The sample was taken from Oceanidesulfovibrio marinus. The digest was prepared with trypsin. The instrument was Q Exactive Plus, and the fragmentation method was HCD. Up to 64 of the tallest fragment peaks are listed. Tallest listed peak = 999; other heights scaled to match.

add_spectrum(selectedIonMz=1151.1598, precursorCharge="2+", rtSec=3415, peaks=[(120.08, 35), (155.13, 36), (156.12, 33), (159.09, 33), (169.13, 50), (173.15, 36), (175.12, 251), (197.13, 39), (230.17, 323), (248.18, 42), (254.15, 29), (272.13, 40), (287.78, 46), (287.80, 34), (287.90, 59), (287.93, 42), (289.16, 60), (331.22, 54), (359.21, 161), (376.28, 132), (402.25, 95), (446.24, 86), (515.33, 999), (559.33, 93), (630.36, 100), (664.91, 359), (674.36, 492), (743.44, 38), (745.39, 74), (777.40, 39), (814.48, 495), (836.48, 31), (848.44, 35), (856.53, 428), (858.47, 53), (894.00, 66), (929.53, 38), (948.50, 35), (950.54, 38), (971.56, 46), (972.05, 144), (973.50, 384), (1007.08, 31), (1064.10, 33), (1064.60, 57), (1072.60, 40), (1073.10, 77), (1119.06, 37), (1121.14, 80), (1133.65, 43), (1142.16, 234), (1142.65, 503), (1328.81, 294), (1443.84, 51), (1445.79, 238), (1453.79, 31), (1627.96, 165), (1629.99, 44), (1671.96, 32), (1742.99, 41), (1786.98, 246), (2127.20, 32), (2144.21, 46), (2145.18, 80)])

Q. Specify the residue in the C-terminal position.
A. Arginine, i.e. R.

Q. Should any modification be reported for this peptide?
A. Yes. On the peptide: a TMT 6/10/11-plex tag on the N-terminus and a TMT 6/10/11-plex tag on K8.

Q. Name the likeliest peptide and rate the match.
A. [TMT6plex]-ESIDALDK[TMT6plex]DLLDILNR
ID confidence: almost certain

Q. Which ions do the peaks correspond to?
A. {"175.12": "y1", "230.17": "cleaved tag", "272.13": "y2-17", "289.16": "y2", "331.22": "a1", "359.21": "b1", "402.25": "y3", "446.24": "b2", "515.33": "y4", "559.33": "b3", "630.36": "y5", "664.91": "y9^2+", "674.36": "b4", "743.44": "y6", "745.39": "b5", "814.48": "y12^2+", "836.48": "b11^2+", "856.53": "y7", "894.00": "b12^2+", "950.54": "b13^2+", "971.56": "y8", "972.05": "y15^2+", "973.50": "b7", "1007.08": "b14^2+", "1064.10": "b15^2+", "1064.60": "b15^2+ 13C", "1142.16": "prec-18^2+", "1142.65": "prec-17^2+", "1328.81": "y9", "1443.84": "y10", "1445.79": "b9", "1627.96": "y12", "1671.96": "b11", "1742.99": "y13", "1786.98": "b12", "2127.20": "b15"}

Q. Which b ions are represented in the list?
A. b1, b2, b3, b4, b5, b7, b9, b11, b12, b13, b14 and b15.

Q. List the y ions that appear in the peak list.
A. y1, y2, y3, y4, y5, y6, y7, y8, y9, y10, y12, y13 and y15.

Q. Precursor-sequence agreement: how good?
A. That is an error of +2.5 ppm, since the calculated m/z is 1151.1569.